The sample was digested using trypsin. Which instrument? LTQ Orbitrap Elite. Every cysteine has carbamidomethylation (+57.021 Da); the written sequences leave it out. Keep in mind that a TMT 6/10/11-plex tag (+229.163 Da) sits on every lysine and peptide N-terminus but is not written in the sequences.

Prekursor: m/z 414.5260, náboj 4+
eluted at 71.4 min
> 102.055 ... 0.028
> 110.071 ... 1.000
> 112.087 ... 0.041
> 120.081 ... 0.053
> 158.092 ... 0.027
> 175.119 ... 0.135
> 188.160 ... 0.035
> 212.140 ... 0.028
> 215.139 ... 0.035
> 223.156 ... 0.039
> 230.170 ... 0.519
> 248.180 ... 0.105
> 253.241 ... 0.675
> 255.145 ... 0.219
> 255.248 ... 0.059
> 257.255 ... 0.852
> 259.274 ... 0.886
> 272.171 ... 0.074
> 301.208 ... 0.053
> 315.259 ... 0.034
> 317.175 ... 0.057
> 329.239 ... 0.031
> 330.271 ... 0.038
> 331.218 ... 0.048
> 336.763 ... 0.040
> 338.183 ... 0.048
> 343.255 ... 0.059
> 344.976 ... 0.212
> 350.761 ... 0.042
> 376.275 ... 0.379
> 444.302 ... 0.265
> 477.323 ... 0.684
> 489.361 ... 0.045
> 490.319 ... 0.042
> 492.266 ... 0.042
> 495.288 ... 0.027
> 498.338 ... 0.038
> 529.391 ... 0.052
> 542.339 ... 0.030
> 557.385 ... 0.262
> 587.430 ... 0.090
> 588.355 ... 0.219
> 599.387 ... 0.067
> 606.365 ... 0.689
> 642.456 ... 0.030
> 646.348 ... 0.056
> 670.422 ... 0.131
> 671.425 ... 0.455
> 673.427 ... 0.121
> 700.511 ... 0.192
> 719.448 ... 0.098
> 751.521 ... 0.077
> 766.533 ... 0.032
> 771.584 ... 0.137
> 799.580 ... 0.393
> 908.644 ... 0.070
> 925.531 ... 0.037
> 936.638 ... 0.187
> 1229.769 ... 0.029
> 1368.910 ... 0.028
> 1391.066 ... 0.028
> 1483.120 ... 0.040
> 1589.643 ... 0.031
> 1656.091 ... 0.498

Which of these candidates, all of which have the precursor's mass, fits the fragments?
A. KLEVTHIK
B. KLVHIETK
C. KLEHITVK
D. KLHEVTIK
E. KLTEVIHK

B - KLVHIETK. The counts of b and y ions that match are 5 for A, 9 for B, 4 for C, 5 for D and 4 for E.

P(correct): 99%
Peak assignments: 102.055 = Imm-E, 110.071 = Imm-H, 230.170 = whole tag, 350.761 = b2 2+, 376.275 = y1, 477.323 = y2, 587.430 = b1, 588.355 = y3-H2O, 606.365 = y3, 700.511 = b2, 719.448 = y4, 771.584 = a3, 799.580 = b3, 908.644 = a4, 936.638 = b4